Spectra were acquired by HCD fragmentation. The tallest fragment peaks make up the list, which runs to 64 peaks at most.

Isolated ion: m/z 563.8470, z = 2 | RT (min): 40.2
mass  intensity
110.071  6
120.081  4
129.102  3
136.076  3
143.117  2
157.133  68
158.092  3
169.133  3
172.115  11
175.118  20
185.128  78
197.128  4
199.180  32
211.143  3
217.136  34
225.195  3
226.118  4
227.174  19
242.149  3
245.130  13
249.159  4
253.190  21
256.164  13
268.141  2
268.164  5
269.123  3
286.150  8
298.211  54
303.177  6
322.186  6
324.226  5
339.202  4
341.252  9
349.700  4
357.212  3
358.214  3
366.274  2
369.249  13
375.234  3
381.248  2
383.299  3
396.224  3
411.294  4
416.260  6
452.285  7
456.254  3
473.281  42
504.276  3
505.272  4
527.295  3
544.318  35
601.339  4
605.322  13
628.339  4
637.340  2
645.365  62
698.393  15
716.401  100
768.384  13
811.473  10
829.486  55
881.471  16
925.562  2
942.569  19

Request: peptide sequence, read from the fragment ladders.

Precursor at m/z 563.8470 and 2+, hence neutral mass 1125.679 Da.

y ladder (C-terminus first), start = water + proton (19.018):
y1 175.118: +156.100 = R
y2 303.177: +128.059 = Q
y3 416.260: +113.083 = L/I
y4 473.281: +57.021 = G
y5 544.318: +71.037 = A
y6 645.365: +101.047 = T
y7 716.401: +71.036 = A
y8 829.486: +113.085 = L/I
y9 942.569: +113.083 = L/I
The whole peptide (MH+) lies 184.12 above the last y ion, matching maybe A + L/I; order not shown

b ions read from the N-terminal end; the starting point is a proton (1.007):
b2 185.128: +184.121 = maybe A + L/I; order not shown
b3 298.211: +113.083 = L/I
b4 411.294: +113.083 = L/I

What the steps support is <gap 184.121>LLATAGLQR; they leave the rest open. Read L as L or I.

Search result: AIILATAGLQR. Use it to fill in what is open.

AI weighs 184.121, for the gap of 184.121.
Total: 1125.687 Da calculated, 1125.679 Da from the precursor.

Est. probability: 99%
What each peak is:
ion	m/z
a2	157.133
y1-NH3	158.092
y1	175.118
b2	185.128
II-CO internal	199.180
II internal	227.174
LQ internal	242.149
y2-NH3	286.150
b3	298.211
y2	303.177
y7-H2O(2+)	349.700
LATA internal	357.212
a4	383.299
b4	411.294
y3	416.260
y4-NH3	456.254
y4	473.281
y5-NH3	527.295
y5	544.318
y6-NH3	628.339
y6	645.365
y7-H2O	698.393
y7	716.401
y8-H2O	811.473
y8	829.486
y9	942.569